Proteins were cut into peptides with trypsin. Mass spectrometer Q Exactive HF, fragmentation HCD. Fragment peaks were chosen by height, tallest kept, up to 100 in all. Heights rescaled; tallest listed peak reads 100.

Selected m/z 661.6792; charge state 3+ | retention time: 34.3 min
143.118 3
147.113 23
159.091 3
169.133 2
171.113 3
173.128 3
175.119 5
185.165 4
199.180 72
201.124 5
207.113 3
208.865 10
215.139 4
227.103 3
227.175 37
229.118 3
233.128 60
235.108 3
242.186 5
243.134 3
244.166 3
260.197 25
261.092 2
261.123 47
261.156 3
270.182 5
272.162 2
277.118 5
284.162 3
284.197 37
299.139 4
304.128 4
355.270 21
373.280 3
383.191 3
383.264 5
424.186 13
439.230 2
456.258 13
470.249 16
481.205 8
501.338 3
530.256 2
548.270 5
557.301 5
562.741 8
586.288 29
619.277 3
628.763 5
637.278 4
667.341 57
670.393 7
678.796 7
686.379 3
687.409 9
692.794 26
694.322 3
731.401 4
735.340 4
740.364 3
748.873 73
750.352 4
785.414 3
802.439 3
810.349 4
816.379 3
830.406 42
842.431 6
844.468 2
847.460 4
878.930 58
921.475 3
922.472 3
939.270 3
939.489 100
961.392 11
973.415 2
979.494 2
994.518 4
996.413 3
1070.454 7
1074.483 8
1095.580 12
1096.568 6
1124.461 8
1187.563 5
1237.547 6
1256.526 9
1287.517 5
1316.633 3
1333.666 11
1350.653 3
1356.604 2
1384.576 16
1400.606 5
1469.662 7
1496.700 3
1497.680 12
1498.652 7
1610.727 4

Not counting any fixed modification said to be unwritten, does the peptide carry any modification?
No modifications to list.

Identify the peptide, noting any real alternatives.
LLPYYPYRDDGEQILK - 99%

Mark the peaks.
147.113 y1+, 199.180 a2+, 227.175 b2+, 242.186 y2-H2O+, 260.197 y2+, 355.270 y3-H2O+, 373.280 y3+, 424.186 internal PYY, 501.338 y4+, 586.288 y14+++, 667.341 y11++, 687.409 y6+, 740.364 y12-NH3++, 748.873 y12++, 802.439 y7+, 830.406 y13++, 878.930 y14++, 1316.633 y11-NH3+, 1333.666 y11+